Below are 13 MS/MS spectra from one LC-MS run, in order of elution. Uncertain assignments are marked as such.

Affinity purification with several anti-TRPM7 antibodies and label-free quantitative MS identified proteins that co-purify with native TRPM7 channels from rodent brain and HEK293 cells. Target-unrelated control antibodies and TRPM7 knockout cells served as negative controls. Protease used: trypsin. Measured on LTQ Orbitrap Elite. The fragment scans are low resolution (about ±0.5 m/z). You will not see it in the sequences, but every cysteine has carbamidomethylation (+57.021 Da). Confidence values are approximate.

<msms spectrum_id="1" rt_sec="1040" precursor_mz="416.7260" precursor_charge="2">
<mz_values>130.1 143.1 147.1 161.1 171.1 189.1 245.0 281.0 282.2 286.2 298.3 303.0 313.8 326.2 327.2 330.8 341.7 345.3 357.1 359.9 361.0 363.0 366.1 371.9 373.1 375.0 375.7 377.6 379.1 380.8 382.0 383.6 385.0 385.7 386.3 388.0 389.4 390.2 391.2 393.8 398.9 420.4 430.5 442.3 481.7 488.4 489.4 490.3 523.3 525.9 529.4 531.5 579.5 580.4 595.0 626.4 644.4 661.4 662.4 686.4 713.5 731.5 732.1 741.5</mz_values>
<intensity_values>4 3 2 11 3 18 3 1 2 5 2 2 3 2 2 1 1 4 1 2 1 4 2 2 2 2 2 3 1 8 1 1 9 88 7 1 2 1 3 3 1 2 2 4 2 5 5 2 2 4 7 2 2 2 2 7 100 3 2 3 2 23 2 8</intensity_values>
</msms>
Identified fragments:
| m/z | ion |
|---|---|
| 644.4 | y6 |
| 731.5 | y7 |
| 189.1 | b2 |
| 161.1 | a2 |
| 529.4 | y5 |
| 626.4 | y6-H2O |
| 286.2 | b3-H2O |
| 488.4 | b5 |
| 130.1 | y1-NH3 |
| 345.3 | y3 |
| 442.3 | y4 |
| 171.1 | b2-H2O |
| 686.4 | b7 |
| 391.2 | b4 |
| 713.5 | y7-H2O |
Match: TSS[Formyl]SPVVK (confidence 0.90)

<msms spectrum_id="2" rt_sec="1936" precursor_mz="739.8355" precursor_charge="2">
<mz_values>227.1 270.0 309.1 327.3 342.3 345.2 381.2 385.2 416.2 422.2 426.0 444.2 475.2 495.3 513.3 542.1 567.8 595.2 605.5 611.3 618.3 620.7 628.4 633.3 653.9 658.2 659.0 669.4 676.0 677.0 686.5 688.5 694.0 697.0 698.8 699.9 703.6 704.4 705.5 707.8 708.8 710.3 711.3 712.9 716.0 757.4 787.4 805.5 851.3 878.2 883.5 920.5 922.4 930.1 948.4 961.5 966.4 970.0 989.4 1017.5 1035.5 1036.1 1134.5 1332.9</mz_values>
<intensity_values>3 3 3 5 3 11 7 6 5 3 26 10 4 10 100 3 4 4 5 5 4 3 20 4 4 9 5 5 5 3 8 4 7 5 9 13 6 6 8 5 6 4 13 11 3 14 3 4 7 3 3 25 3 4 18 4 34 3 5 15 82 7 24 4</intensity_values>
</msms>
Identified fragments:
| m/z | ion |
|---|---|
| 513.3 | y5 |
| 1035.5 | y9 |
| 966.4 | b9 |
| 920.5 | y8 |
| 1134.5 | y10 |
| 628.4 | y6 |
| 948.4 | b9-H2O |
| 1017.5 | y9-H2O |
| 757.4 | y7 |
| 711.3 | y13²⁺ |
| 345.2 | b4 |
| 444.2 | b5 |
| 495.3 | y5-H2O |
| 851.3 | b8 |
| 611.3 | y6-NH3 |
| 327.3 | b4-H2O |
| 653.9 | y12²⁺ |
| 618.3 | y11²⁺ |
| 567.8 | y10²⁺ |
Match: GDATVS[Formyl]YEDPPTAK (confidence 0.90)

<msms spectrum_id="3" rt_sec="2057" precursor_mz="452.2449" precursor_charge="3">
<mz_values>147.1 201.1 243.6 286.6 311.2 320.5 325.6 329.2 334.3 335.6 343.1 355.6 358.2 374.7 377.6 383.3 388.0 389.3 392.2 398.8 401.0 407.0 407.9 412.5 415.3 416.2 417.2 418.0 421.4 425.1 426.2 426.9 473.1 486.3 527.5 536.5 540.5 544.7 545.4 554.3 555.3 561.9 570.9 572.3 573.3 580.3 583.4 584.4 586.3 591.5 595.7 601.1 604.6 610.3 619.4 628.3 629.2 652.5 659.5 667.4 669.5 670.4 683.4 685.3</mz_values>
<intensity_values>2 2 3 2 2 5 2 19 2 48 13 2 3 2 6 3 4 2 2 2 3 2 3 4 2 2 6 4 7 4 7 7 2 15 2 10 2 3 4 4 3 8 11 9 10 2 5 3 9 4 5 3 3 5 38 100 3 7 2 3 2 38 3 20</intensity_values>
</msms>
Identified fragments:
| m/z | ion |
|---|---|
| 628.3 | y11²⁺ |
| 335.6 | y6²⁺ |
| 619.4 | y11-H2O²⁺ |
| 670.4 | y6 |
| 685.3 | b6 |
| 329.2 | b3 |
| 486.3 | y4 |
| 343.1 | b6²⁺ or y9³⁺ |
| 570.9 | y10²⁺ |
| 573.3 | y5 |
| 572.3 | b5 |
| 561.9 | y10-H2O²⁺ |
| 554.3 | b5-H2O |
| 389.3 | y3 |
| 311.2 | b3-H2O |
| 147.1 | y1 |
Match: VN[Deamidated]NKDLPSPIEK (confidence 0.75) or VNN[Deamidated]KDLPSPIEK (confidence 0.20)
Same sequence; the site is what is uncertain.

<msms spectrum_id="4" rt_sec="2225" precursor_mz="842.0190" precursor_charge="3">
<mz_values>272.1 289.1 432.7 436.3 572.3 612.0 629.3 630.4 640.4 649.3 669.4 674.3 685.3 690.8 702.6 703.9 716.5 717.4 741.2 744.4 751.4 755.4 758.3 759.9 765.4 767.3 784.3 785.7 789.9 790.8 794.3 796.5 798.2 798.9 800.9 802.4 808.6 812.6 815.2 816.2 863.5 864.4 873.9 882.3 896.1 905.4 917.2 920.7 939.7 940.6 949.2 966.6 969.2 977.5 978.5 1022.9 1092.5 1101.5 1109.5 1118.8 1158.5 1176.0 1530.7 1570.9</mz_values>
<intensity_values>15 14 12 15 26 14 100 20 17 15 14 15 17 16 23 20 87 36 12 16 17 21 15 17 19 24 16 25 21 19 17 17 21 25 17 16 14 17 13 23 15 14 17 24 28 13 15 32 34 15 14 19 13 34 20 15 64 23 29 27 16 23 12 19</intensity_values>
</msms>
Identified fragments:
| m/z | ion |
|---|---|
| 629.3 | y6 |
| 716.5 | y7 |
| 1092.5 | y11 |
| 717.4 | y7 iso1 |
| 977.5 | y10 |
| 939.7 | b18-H2O²⁺ |
| 920.7 | y9 |
| 1109.5 | b22-H2O²⁺ |
| 1118.8 | b22²⁺ |
| 572.3 | y5 |
| 785.7 | y15²⁺ |
| 1101.5 | b10-NH3 |
| 630.4 | y6 iso1 |
| 978.5 | y10 iso1 |
| 703.9 | y14²⁺ |
| 765.4 | b14-H2O²⁺ |
| 1158.5 | b11-NH3 |
| 863.5 | y8 or y17²⁺ |
| 272.1 | y2-NH3 |
| 289.1 | y2 |
Match: QDHPSSM[Oxidation]GVYGQES[Formyl]GGFSGPGENR (confidence 0.35)

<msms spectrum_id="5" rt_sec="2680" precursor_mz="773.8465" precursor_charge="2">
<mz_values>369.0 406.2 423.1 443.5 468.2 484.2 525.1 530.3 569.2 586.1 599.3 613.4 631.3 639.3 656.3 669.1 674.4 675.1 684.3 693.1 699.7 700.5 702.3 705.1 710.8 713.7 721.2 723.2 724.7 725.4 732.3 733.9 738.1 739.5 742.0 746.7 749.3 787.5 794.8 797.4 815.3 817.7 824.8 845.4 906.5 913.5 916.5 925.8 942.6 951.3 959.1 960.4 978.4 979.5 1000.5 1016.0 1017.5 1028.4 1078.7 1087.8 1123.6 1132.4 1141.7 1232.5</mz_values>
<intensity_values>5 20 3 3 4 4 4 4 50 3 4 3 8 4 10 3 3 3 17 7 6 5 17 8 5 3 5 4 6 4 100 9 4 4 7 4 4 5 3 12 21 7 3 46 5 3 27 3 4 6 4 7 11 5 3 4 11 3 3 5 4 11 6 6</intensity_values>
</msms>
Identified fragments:
| m/z | ion |
|---|---|
| 732.3 | y5 |
| 569.2 | y4 |
| 845.4 | y6 |
| 916.5 | y7 |
| 815.3 | b8 |
| 406.2 | y3 |
| 702.3 | b7 |
| 684.3 | b7-H2O |
| 797.4 | b8-H2O |
| 1017.5 | y8 |
| 1132.4 | y9 |
| 978.4 | b9 |
| 631.3 | b6 |
| 960.4 | b9-H2O |
| 979.5 | b9 iso1 |
| 530.3 | b5 |
| 1123.6 | b10-H2O |
| 1000.5 | y8-NH3 |
Match: [Formyl]-LGSEDTAIYYCAR (confidence 0.50) or LGS[Formyl]EDTAIYYCAR (confidence 0.35)
Same sequence; the site is what is uncertain.

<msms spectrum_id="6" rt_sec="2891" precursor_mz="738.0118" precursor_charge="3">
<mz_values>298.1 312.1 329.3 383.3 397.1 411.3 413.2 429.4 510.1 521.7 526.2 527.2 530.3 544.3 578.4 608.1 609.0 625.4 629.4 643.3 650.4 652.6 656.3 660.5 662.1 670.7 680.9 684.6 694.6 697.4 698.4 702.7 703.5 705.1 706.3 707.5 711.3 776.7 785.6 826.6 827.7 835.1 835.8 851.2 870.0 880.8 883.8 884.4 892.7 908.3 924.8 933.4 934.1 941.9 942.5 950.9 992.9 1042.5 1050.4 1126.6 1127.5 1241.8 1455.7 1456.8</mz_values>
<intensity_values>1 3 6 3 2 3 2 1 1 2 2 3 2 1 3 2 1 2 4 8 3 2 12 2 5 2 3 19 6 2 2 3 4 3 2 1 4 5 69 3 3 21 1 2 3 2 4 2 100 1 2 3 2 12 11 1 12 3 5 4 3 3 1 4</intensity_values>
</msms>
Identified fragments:
| m/z | ion |
|---|---|
| 892.7 | y16²⁺ |
| 785.6 | y14²⁺ |
| 835.1 | y15²⁺ |
| 684.6 | y12²⁺ |
| 992.9 | y18²⁺ |
| 656.3 | y18-H2O³⁺ |
| 941.9 | y17²⁺ |
| 942.5 | b9 or b17²⁺ |
| 643.3 | b6 |
| 329.3 | y3 |
| 650.4 | b12²⁺ |
| 1042.5 | y9 |
| 578.4 | y10²⁺ |
| 526.2 | b5-H2O |
| 625.4 | b6-H2O |
Match: LDTVDVDSPDLT[Formyl]STCHVPGR (confidence 0.75) or LDTVDVDSPDLTS[Formyl]TCHVPGR (confidence 0.10)
Same sequence; the site is what is uncertain.

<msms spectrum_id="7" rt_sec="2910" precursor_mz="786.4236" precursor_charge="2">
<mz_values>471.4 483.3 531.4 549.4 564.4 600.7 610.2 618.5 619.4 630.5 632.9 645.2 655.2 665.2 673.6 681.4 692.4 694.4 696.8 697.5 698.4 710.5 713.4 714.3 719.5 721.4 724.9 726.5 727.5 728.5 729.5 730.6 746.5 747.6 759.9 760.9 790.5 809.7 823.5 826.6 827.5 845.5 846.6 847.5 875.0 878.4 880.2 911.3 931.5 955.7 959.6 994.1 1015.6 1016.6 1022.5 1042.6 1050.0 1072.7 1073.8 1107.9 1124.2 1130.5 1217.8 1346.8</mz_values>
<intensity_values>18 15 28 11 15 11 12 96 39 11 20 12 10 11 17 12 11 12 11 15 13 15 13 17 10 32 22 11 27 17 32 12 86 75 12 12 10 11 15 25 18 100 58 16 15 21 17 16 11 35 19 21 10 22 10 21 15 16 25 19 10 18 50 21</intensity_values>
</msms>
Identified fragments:
| m/z | ion |
|---|---|
| 845.5 | y8 |
| 618.5 | y6 |
| 746.5 | y7 |
| 846.6 | y8 iso1 |
| 619.4 | y6 iso1 |
| 531.4 | y5 |
| 727.5 | b8 |
| 826.6 | b9 |
| 673.6 | y14²⁺ |
| 1072.7 | y11 |
| 1015.6 | y10 |
Match: LLESGGGLVQSGAS[Formyl]LR (confidence 0.75) or LLESGGGLVQS[Formyl]GASLR (confidence 0.10)
Same sequence; the site is what is uncertain.

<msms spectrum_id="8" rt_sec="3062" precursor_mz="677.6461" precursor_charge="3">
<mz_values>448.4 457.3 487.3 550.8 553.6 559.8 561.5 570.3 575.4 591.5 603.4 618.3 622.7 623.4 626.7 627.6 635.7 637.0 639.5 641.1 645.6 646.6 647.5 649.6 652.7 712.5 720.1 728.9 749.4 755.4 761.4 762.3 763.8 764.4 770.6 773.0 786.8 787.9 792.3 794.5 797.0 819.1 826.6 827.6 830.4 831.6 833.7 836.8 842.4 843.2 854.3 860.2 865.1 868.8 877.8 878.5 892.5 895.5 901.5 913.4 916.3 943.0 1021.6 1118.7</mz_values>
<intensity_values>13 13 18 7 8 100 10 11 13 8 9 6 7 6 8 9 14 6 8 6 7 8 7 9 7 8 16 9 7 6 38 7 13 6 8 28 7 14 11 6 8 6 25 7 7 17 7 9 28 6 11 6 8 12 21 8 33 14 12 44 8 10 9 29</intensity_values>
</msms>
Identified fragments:
| m/z | ion |
|---|---|
| 559.8 | y9²⁺ |
| 913.4 | b9 |
| 761.4 | y6 |
| 892.5 | y7 |
| 1118.7 | y9 |
| 773.0 | y14²⁺ |
| 826.6 | b8 |
| 487.3 | b4 |
| 635.7 | b12²⁺ |
| 895.5 | b9-H2O |
| 448.4 | b9-H2O²⁺ |
| 575.4 | y5 |
| 457.3 | b9²⁺ |
| 901.5 | y16²⁺ |
| 570.3 | b11²⁺ |
| 561.5 | b11-H2O²⁺ |
| 943.0 | b17²⁺ |
| 603.4 | y10²⁺ |
| 728.9 | b13²⁺ |
| 1021.6 | y8 |
| 712.5 | b7 |
| 827.6 | b8 iso1 |
| 762.3 | y6 iso1 |
Match: DNTRPGANSPEMWS[Formyl]EAIK (confidence 0.80)

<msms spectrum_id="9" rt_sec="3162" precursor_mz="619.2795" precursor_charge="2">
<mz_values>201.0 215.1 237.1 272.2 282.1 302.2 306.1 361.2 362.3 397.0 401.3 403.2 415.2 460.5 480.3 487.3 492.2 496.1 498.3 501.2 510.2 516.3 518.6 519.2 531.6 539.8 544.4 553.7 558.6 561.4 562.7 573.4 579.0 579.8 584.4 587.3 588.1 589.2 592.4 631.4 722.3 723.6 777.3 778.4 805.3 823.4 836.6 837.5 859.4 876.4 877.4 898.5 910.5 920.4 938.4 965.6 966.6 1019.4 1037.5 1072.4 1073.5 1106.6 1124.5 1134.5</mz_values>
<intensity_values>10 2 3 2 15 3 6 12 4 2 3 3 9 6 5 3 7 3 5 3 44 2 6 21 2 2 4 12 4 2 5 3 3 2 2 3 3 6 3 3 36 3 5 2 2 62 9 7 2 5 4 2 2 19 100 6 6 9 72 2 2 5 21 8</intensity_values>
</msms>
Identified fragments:
| m/z | ion |
|---|---|
| 938.4 | y7 |
| 1037.5 | y8 |
| 823.4 | y6 |
| 510.2 | y8-H2O²⁺ |
| 722.3 | y5 |
| 519.2 | y8²⁺ |
| 1124.5 | y9 |
| 920.4 | y7-H2O |
| 282.1 | b3-H2O |
| 553.7 | y9-H2O²⁺ |
| 201.0 | b2 |
| 1019.4 | y8-H2O |
| 415.2 | b4 |
| 492.2 | y3 |
| 589.2 | y4-H2O |
| 306.1 | y2 |
| 562.7 | y9²⁺ |
| 498.3 | b5-H2O |
| 631.4 | b6 |
| 516.3 | b5 |
| 805.3 | y6-H2O |
| 272.2 | a3 |
Match: LSVDTDS[Formyl]WMR (confidence 0.90)

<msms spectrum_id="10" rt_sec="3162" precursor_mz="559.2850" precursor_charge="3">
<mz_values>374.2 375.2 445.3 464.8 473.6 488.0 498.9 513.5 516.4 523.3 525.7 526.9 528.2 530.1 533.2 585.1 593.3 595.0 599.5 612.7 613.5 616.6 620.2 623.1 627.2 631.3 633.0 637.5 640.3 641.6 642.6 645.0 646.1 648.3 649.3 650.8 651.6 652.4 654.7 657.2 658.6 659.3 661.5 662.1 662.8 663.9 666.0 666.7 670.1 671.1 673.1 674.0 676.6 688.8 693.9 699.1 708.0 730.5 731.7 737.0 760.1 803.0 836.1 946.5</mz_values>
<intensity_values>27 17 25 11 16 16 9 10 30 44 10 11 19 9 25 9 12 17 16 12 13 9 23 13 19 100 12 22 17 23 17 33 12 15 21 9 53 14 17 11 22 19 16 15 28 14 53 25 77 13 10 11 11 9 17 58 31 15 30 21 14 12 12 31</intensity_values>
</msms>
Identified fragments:
| m/z | ion |
|---|---|
| 631.3 | y6 |
| 651.6 | y12²⁺ |
| 523.3 | b9²⁺ |
| 708.0 | y13²⁺ |
| 946.5 | b8 |
| 516.4 | y5 |
| 374.2 | y3 |
| 445.3 | y4 |
| 595.0 | y11²⁺ |
| 473.6 | y9²⁺ or b8²⁺ |
| 730.5 | y7 |
| 616.6 | b11²⁺ |
Match: NFILDQTNVS[Formyl]AAAQR (confidence 0.90)

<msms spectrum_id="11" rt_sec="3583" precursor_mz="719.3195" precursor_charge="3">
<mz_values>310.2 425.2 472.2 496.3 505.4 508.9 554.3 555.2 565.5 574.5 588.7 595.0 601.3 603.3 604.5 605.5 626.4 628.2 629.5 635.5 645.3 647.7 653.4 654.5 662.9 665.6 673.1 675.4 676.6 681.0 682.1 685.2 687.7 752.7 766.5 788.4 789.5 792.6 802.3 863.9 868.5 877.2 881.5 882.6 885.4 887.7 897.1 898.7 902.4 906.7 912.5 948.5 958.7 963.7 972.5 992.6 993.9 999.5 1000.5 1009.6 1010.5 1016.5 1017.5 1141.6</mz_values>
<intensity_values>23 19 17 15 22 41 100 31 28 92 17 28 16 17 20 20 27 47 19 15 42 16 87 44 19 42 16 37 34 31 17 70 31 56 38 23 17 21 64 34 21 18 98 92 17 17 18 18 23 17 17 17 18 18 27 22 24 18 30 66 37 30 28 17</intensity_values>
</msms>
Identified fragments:
| m/z | ion |
|---|---|
| 554.3 | y4 |
| 881.5 | y7 |
| 574.5 | b10²⁺ |
| 653.4 | y5 |
| 685.2 | y11²⁺ |
| 1009.6 | y8 |
| 802.3 | b14²⁺ |
| 752.7 | b13²⁺ |
| 628.2 | y10²⁺ |
| 654.5 | y5 iso1 |
| 508.9 | b9²⁺ |
| 766.5 | y6 |
| 1010.5 | y8 iso1 |
| 675.4 | b6 |
| 555.2 | y4 iso1 |
| 1016.5 | b9 |
| 565.5 | b10-H2O²⁺ |
| 902.4 | b8 |
| 788.4 | b7 |
| 310.2 | y2 |
| 505.4 | y8²⁺ |
| 425.2 | y3 |
| 906.7 | y15²⁺ |
Match: TS[Formyl]QNSELNNMQDLVEDYK (confidence 0.35) or T[Formyl]SQNSELNNMQDLVEDYK (confidence 0.25) or TSQNS[Formyl]ELNNMQDLVEDYK (confidence 0.25)
Same sequence; the site is what is uncertain.

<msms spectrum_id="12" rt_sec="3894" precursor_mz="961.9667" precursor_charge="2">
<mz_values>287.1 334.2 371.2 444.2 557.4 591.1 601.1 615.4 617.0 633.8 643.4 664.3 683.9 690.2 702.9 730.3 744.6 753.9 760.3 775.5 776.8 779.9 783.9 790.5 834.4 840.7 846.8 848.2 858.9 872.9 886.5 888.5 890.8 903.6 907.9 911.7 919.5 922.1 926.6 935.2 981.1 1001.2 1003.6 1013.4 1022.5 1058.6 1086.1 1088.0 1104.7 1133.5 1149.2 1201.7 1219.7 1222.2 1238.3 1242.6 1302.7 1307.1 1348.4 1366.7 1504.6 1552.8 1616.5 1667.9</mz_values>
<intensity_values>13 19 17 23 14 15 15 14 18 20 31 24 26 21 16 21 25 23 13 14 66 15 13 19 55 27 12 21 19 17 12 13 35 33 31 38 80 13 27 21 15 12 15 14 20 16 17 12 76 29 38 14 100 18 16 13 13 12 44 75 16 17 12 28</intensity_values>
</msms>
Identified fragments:
| m/z | ion |
|---|---|
| 1219.7 | y11 |
| 919.5 | y8 |
| 1104.7 | y10 |
| 1366.7 | y12 |
| 776.8 | y13²⁺ |
| 834.4 | y14²⁺ |
| 890.8 | y15²⁺ |
| 643.4 | y6 |
| 1133.5 | b10 |
| 1667.9 | y14 |
| 926.6 | y16²⁺ |
| 683.9 | y12²⁺ |
| 790.5 | y7 |
| 371.2 | b4 |
| 1552.8 | y13 |
| 557.4 | b5 |
| 783.9 | b14²⁺ |
Match: AAIDWFDGKEFS[Formyl]GNPIK (confidence 0.85)

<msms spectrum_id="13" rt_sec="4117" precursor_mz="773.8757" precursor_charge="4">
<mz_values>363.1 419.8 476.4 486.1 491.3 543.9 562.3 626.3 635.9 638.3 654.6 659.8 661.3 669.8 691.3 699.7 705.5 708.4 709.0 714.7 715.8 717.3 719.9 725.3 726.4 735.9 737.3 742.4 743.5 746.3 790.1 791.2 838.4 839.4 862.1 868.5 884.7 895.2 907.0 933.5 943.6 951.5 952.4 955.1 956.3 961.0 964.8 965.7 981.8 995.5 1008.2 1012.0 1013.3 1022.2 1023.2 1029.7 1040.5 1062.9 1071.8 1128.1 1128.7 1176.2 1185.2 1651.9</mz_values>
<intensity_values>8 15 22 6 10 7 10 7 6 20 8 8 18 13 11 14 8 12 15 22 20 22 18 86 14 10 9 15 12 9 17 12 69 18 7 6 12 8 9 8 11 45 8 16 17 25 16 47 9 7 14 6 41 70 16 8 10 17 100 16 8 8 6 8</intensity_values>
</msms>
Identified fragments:
| m/z | ion |
|---|---|
| 1071.8 | b19²⁺ |
| 725.3 | y6 |
| 1022.2 | b18²⁺ |
| 838.4 | y7 |
| 951.5 | y8 |
| 1013.3 | b18-H2O²⁺ |
| 961.0 | y25³⁺ |
| 476.4 | y8²⁺ |
| 638.3 | y5 |
| 839.4 | y7 iso1 |
| 956.3 | b17-H2O²⁺ |
| 1062.9 | b19-H2O²⁺ or b19-NH3²⁺ |
| 1128.1 | b20²⁺ |
| 419.8 | y7²⁺ |
| 726.4 | y6 iso1 |
| 708.4 | y6-NH3 |
| 691.3 | b6 |
| 491.3 | y4 or b4 |
| 562.3 | b5 |
| 363.1 | y6²⁺ |
| 1029.7 | b9-H2O |
| 933.5 | y8-H2O |
| 952.4 | y8 iso1 |
Match: VLYDAEIS[Formyl]QIHQSVTDTNVILSM[Oxidation]DNSR (confidence 0.35) or VLYDAEISQIHQS[Formyl]VTDTNVILSM[Oxidation]DNSR (confidence 0.20) or VLYDAEISQIHQSVT[Formyl]DTNVILSM[Oxidation]DNSR (confidence 0.15) or VLYDAEISQIHQSVTDT[Formyl]NVILSM[Oxidation]DNSR (confidence 0.15)
Same sequence; the site is what is uncertain.